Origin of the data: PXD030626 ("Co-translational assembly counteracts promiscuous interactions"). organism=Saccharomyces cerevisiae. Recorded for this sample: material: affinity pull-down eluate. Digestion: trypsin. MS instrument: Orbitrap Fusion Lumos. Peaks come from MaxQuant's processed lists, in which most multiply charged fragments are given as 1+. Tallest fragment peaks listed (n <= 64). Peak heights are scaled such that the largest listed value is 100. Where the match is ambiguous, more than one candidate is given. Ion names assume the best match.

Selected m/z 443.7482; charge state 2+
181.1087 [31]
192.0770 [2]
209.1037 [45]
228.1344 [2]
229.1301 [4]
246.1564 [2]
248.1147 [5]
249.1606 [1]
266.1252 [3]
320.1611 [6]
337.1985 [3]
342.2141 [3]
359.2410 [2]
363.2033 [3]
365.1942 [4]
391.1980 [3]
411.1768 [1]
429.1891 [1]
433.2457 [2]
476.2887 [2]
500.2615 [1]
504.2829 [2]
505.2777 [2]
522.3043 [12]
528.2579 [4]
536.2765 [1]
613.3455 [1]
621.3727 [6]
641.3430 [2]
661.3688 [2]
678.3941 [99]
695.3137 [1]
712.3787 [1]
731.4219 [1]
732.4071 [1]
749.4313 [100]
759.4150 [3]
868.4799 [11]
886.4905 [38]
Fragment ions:
| m/z | ion |
|---|---|
| 181.1087 | a2 |
| 209.1037 | b2 |
| 228.1344 | int AGV |
| 229.1301 | y2-NH3 |
| 246.1564 | y2 |
| 248.1147 | b3-H2O |
| 266.1252 | b3 |
| 320.1611 | int GVY |
| 337.1985 | a4 |
| 342.2141 | y3-NH3 |
| 359.2410 | y3 |
| 365.1942 | b4 |
| 391.1980 | int AGVY |
| 433.2457 | int GVYI |
| 500.2615 | a5 |
| 505.2777 | y4-NH3 |
| 522.3043 | y4 |
| 528.2579 | b5 |
| 613.3455 | a6 |
| 621.3727 | y5 |
| 641.3430 | b6 |
| 661.3688 | y6-NH3 |
| 678.3941 | y6 |
| 712.3787 | b7 |
| 732.4071 | y7-NH3 |
| 749.4313 | y7 |
| 886.4905 | p |
ID: HAGVYIAR
Est. probability: 99%
Calculated monoisotopic mass: 885.4821 Da
Bonds covered: 7 of 7
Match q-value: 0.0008
Measured neutral mass: 885.482 Da
Order not fixed by the main ion series: none